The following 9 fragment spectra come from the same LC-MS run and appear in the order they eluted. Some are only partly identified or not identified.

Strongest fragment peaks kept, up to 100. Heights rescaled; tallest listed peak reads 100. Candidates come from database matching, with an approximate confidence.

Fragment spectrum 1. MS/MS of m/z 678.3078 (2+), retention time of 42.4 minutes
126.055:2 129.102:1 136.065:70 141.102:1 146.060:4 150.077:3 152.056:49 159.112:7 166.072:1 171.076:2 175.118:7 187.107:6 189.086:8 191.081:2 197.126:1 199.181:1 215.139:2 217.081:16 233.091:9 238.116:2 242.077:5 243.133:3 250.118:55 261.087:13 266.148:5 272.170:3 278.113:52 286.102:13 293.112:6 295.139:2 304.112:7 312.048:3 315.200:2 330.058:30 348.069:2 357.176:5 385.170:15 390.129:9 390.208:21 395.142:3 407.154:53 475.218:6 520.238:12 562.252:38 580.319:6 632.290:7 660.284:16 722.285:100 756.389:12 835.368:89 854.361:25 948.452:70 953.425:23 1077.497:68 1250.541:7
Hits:
* NYELLC(+57.02)GDNTR via the M+1 peak	0.90
Chemical formula: C55H87N17O21S
Bonds covered: 7 of 10
Matched peaks: y1 175.118, y3 390.208, y5 562.252, y6 722.285, y7 835.368, y8 948.452, y9 1077.497, b2 278.113, b3 407.154, b4 520.238, b2-NH3 261.087, b3-NH3 390.129, a2 250.118, internal EL-CO 215.139, internal EL 243.133, internal YE 293.112

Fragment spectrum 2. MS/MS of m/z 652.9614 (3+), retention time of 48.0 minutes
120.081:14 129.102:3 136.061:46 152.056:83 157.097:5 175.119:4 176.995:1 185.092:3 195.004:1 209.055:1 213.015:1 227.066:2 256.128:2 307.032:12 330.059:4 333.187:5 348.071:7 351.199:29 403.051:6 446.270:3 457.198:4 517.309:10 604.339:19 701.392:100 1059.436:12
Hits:
* SDKGS(+79.97)PGEDGFVPSALGTR	0.75
* S(+79.97)DKGSPGEDGFVPSALGTR	0.15
Species: Homo sapiens
Matched peaks (best match): y1 175.119, y3 333.187, y4 446.270, y5 517.309, y6 604.339, y7 701.392, y7 2+ 351.199, b5-H3PO4 457.198, b11-H3PO4 1059.436, internal PS-CO 157.097, internal PS 185.092, internal PSA 256.128, Imm-F 120.081

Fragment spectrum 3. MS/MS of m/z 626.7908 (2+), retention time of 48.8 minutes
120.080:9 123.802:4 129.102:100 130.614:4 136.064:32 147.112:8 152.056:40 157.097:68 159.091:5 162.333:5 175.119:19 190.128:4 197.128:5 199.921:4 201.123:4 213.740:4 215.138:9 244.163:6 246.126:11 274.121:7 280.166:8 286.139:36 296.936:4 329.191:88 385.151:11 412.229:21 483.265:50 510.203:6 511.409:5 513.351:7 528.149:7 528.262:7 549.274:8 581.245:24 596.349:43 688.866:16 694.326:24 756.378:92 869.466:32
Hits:
* GVEIC(+57.02)IAT(+79.97)PGR	0.99
Chemical formula: C49H86N15O19PS
Bonds covered: 7 of 10
Matched peaks: y1 175.119, y3 329.191, y4 510.203, y5 581.245, y6 694.326, b2 157.097, b3 286.139, y4-H3PO4 412.229, y5-H3PO4 483.265, y6-H3PO4 596.349, y7-H3PO4 756.378, y8-H3PO4 869.466, a2 129.102, internal IC(+57.02)-CO 246.126, internal IC(+57.02) 274.121

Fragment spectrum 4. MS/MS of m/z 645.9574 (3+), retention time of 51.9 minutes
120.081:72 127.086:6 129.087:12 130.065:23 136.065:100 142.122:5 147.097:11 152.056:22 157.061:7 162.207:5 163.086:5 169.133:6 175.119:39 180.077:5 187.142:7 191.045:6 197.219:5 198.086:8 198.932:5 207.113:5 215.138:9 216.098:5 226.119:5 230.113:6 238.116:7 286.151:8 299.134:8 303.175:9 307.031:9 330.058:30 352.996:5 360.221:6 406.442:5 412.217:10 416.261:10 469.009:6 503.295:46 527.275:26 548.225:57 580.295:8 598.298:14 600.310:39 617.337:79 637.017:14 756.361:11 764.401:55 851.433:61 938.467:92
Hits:
* LTQS(+79.97)WSSQSSFNSLQR	0.60
* LTQSWSS(+79.97)QSSFNSLQR	0.20
* LTQSWS(+79.97)SQSSFNSLQR	0.15
Species: Homo sapiens
Matched peaks (best match): y1 175.119, y2 303.175, y3 416.261, y4 503.295, y5 617.337, y6 764.401, y7 851.433, y8 938.467, b2 215.138, y2-NH3 286.151, y5-NH3 600.310, b4-H3PO4 412.217, b5-H3PO4 598.298, a2 187.142, internal SQ-H2O 198.086, internal SQ 216.098, internal TQ 230.113, Imm-F 120.081

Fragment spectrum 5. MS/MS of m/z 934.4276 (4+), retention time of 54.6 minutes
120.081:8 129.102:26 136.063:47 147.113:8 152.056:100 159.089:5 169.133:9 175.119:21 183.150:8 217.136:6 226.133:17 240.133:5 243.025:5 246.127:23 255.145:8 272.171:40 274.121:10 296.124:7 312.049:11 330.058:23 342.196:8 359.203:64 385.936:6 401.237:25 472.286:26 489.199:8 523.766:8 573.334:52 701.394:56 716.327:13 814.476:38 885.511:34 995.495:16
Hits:
* EKEPS(+79.97)YPMPVQETQAPESPGENSEQALQTLSPR	0.45
* EKEPSYPMPVQETQAPES(+79.97)PGENSEQALQTLSPR	0.30
* EKEPSYPMPVQETQAPESPGENS(+79.97)EQALQTLSPR	0.05
* EKEPSYPMPVQET(+79.97)QAPESPGENSEQALQTLSPR	0.05
Species: Homo sapiens
Matched peaks (best match): y1 175.119, y2 272.171, y3 359.203, y4 472.286, y5 573.334, y6 701.394, y7 814.476, y8 885.511, y2-NH3 255.145, y6-H2O 2+ 342.196, b2-H2O 240.133, b6-H3PO4 716.327

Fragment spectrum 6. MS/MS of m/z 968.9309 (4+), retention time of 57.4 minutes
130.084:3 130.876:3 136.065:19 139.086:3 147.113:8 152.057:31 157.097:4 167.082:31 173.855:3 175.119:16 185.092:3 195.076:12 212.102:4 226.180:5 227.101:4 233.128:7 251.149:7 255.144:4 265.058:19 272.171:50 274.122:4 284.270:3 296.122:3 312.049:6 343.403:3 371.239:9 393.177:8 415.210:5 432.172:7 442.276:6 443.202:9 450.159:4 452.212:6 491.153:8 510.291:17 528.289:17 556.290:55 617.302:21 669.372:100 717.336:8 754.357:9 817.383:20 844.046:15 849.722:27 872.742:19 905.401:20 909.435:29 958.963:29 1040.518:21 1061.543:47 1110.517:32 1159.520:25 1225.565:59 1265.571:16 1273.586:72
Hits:
* SFAHLLPS(+79.97)PEPS(+79.97)PEGSYVGQHSQGLGGHYADSYLK	0.80
* SFAHLLPS(+79.97)PEPSPEGS(+79.97)YVGQHSQGLGGHYADSYLK	0.05
* anything else	0.15
Species: Homo sapiens
Matched peaks (best match): y1 147.113, y4 510.291, y10 1110.517, y17 2+ 909.435, y18 2+ 958.963, y23 2+ 1225.565, y23 3+ 817.383, y25 3+ 905.401, b4 443.202, b5 556.290, b6 669.372, b10 1159.520, y1-NH3 130.084, b10-H3PO4 1061.543, a4 415.210, a5 528.289, internal VG 157.097, internal PE 227.101, internal HL 251.149, internal PS(+79.97) 265.058, internal PS(+79.97)PE 491.153

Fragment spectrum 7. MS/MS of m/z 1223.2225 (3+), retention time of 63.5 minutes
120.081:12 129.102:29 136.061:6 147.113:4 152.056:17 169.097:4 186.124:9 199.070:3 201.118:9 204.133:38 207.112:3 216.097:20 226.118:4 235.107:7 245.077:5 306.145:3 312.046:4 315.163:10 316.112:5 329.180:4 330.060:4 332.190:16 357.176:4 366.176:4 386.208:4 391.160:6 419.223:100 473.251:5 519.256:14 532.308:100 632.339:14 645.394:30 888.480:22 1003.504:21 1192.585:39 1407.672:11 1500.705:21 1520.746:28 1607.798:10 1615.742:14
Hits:
* KFQDLSEGSSISQLSFAEDIS(+79.97)ADEDDQILSQGK	0.99
Chemical formula: C152H240N39O64P
Bonds covered: 14 of 32
Species: Homo sapiens
Matched peaks: y1 147.113, y2 204.133, y3 332.190, y4 419.223, y5 532.308, y6 645.394, y8 888.480, y9 1003.504, b4 519.256, b5 632.339, b11 1192.585, b13 1407.672, b14 1520.746, b15 1607.798, y1-H2O 129.102, y2-H2O 186.124, y3-NH3 315.163, y14-H3PO4 1500.705, y15-H3PO4 1615.742, internal SF-CO 207.112, internal SQ 216.097, internal SF 235.107, internal ED 245.077, internal SFA 306.145, internal AED 316.112, internal ISQ 329.180, internal QDL 357.176, internal FQD 391.160, Imm-F 120.081

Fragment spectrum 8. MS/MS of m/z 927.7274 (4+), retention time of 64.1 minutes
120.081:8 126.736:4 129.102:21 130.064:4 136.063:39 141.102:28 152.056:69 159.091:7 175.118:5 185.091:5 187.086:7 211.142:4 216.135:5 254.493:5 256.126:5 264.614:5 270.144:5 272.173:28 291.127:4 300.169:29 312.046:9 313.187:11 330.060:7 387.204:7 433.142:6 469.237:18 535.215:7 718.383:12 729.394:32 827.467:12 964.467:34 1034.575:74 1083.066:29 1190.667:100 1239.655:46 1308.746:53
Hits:
* LWSLGQDDMAIPSKPPAAS(+79.97)PEKPSALLGNSLALPR	0.60
* anything else	0.40
Matched peaks: y1 175.118, y2 272.173, y8 827.467, y13 1308.746, y24 2+ 1239.655, b2 300.169, b3 387.204, y21-H3PO4 2+ 1034.575, y24-H3PO4 2+ 1190.667, internal PS 185.091, internal IP 211.142, internal SK 216.135, internal PSA 256.126, internal PSK 313.187, Imm-W 159.091

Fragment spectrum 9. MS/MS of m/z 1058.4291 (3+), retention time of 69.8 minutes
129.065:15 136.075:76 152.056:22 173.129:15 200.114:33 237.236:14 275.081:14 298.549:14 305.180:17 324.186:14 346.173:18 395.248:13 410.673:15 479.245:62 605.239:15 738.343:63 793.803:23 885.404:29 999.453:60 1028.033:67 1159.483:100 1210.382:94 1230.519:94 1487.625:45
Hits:
* GTGAGGDS(+79.97)GPEEDYLSLGAEAC(+57.02)NFMQSSSAK	0.40
* GT(+79.97)GAGGDSGPEEDYLSLGAEAC(+57.02)NFMQSSSAK	0.20
* GTGAGGDSGPEEDY(+79.97)LSLGAEAC(+57.02)NFMQSSSAK	0.15
* GTGAGGDSGPEEDYLS(+79.97)LGAEAC(+57.02)NFMQSSSAK	0.10
Species: Homo sapiens
Matched peaks (best match): y3 305.180, y5 479.245, y7 738.343, y8 885.404, y9 999.453, y10 1159.483, y11 1230.519, y14 1487.625, b13 1210.382, internal GA 129.065, internal C(+57.02)N 275.081, Imm-Y 136.075

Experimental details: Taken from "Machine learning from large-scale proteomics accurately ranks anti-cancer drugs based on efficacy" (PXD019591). The sample analysed here came from Homo sapiens. Sample conditions: material: cancer cell line. For digestion, trypsin was used. Mass spectrometer: Q Exactive Plus.